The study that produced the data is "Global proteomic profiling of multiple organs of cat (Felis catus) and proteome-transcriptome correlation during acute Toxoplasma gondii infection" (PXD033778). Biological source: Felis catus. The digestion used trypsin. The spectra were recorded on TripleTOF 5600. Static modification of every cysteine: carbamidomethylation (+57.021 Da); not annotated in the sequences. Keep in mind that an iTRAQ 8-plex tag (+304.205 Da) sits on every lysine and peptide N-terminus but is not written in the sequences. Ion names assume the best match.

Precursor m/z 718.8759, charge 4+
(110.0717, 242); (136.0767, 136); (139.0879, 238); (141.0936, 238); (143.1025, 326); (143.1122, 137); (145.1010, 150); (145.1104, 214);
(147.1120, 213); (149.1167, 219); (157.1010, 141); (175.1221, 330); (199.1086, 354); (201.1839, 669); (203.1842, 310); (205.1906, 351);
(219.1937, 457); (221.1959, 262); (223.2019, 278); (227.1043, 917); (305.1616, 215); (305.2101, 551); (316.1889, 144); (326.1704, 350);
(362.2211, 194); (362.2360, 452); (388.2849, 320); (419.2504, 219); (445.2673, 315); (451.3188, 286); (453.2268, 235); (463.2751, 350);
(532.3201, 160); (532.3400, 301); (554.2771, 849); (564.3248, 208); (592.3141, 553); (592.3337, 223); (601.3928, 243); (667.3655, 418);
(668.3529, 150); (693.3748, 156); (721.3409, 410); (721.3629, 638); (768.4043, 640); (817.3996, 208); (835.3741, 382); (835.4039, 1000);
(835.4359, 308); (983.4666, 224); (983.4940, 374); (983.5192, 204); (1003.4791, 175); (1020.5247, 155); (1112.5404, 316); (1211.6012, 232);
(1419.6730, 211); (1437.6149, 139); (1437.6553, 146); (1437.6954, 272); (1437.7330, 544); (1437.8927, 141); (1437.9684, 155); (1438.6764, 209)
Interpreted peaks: 175.1221 y1, 453.2268 y3, 554.2771 y4, 667.3655 y5, 768.4043 y6, 983.4940 y8, 1112.5404 y9, 1211.6012 y10, 1437.6954 y12, 362.2360 b1, 463.2751 b2, 592.3337 b3, 721.3629 b4, 835.4039 b5, 305.1616 y2-NH3, 1419.6730 y12-H2O, 445.2673 b2-H2O, 817.3996 b5-H2O, 564.3248 a3, 693.3748 a4, 326.1704 internal PEV, 601.3928 internal PAK, 305.2101 tag ion
Top candidate: GTEENPAKPEVESQTLTMFR
Confidence: 0.99
PTMs: only the fixed ones
Share of listed intensity explained: 44%
Bonds covered: 14 of 19
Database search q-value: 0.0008
Protein match: Perilipin (PLIN3, A0ABI8AS19)
Protein's organism: Felis catus